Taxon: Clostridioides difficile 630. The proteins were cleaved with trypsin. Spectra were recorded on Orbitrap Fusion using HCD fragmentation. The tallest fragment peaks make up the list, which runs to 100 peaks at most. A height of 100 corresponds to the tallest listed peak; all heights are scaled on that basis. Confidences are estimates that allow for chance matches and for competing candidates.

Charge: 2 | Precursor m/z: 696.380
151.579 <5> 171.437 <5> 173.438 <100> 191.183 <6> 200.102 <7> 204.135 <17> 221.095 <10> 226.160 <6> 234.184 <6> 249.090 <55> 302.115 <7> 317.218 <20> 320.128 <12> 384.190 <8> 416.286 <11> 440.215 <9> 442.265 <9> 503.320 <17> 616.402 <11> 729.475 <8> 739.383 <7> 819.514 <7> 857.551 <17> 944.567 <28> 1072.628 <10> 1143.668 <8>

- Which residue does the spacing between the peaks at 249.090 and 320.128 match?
  Difference 71.038, in line with alanine (A) (residue mass 71.037).

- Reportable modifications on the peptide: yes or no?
  Yes, oxidation on M1.

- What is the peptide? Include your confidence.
  1. M[Oxidation]TAQSGALLSVLGK (almost certain)

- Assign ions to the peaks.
  200.102	internal-AQ
204.135	y2
221.095	a2
249.090	b2
302.115	b3-H2O
317.218	y3
320.128	b3
384.190	b4-CH4SO
416.286	y4
503.320	y5
616.402	y6
729.475	y7
857.551	y9
944.567	y10
1072.628	y11
1143.668	y12

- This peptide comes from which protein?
  UDP-N-acetylenolpyruvoylglucosamine reductase (murB, Q180P9), residues 100 to 113.

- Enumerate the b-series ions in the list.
  b2 and b3.